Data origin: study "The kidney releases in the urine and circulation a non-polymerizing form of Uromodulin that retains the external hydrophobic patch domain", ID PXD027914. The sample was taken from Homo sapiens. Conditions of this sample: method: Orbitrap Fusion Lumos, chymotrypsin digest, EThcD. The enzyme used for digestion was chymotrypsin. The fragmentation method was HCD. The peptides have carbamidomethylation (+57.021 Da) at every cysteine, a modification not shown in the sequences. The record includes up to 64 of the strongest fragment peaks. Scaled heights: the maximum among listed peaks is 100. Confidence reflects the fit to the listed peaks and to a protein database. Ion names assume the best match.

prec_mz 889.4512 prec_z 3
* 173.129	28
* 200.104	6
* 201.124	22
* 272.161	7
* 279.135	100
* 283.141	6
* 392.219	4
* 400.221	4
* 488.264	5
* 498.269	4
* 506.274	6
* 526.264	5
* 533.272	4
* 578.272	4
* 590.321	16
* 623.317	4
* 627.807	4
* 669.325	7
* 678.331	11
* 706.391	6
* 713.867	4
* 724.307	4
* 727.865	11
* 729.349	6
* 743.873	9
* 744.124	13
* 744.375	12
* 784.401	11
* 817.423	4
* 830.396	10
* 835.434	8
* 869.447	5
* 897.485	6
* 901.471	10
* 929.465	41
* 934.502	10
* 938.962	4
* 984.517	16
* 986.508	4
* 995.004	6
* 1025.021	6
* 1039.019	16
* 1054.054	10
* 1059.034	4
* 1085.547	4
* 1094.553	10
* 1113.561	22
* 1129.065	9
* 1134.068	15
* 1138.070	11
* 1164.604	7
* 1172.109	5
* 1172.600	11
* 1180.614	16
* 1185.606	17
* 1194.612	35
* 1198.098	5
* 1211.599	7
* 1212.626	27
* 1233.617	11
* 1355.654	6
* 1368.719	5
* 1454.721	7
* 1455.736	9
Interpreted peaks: y_2 +PY 279.135 | y_3 +L 392.219 | y_5 +PT 590.321 | y_7 +GH 784.401 | y_8 +I 897.485 | y_9 +S 984.517 | y_10 +E 1113.561 | y_11 +V 1212.626 | y_13 +GV 1368.719 | y_17^2+ 869.447 | y_21^2+ 1054.054 | y_22^2+ +C 1134.068 | y_23^2+ +Q 1198.098 | y_24^2+ +A 1233.617 | b_2 +SI 201.124 | b_3 +A 272.161 | b_4 +Q 400.221 | b_8 830.396 | b_9 +V 929.465 | b_12 +PGQ 1211.599 | b_14 +SG 1355.654 | b_14^2+ 678.331 | b_15 +V 1454.721 | b_15^2+ 727.865 | b_21^2+ 1039.019 | b_23^2+ +PT 1138.070 | b_24^2+ +L 1194.612 | b_11-H2O^2+ 533.272 | b_14-H2O^2+ 669.325 | b_23-H2O^2+ 1129.065 | b_24-H2O^2+ 1185.606 | a_2 173.129 | a_9 901.471 | AQ internal 200.104 | PGQ internal 283.141 | PGQSGV internal 526.264 | b_15 isotope 1455.736
Match: SIAQCGGRVPGQSGVVESIGHPTLPY
P(correct): 99%
Also possible: none
Modifications: only the fixed ones; Elemental formula: C115H184N34O37S; Monoisotopic mass: 2665.3282 Da; Precursor mass error: +1.3 ppm; From protein: Cubilin (CUBN, O60494); Position in protein: 2332-2357; Protein's organism: Homo sapiens; Residues whose order the peaks leave open: S1-I2, G6-R8, P10-Q12, G20-H21, P22-T23, P25-Y26